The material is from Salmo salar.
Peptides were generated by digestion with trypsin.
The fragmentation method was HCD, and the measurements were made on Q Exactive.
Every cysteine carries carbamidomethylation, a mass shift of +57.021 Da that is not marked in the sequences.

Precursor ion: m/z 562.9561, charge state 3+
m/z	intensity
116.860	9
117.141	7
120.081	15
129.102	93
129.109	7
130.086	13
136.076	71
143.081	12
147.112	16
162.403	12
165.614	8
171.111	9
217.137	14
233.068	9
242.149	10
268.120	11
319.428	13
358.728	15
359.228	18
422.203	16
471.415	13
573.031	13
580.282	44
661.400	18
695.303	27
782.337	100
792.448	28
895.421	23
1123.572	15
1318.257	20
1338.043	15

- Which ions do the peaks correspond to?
  129.102 b2^2+, 130.086 y1-NH3, 136.076 imm Y, 147.112 y1, 242.149 GAL internal, 422.203 y4, 580.282 y6, 661.400 b6, 695.303 y7, 782.337 y8, 792.448 b7, 895.421 y9

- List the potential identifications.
  KKGALYMISDASGSMK [almost certain]

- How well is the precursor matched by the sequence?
  theoretical_mz=562.9566; error=-0.9 ppm.

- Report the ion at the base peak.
  The ion y8 accounts for m/z 782.337: the last 8 residues (SDASGSMK), charge 1+.

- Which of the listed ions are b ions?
  b2, b6 and b7.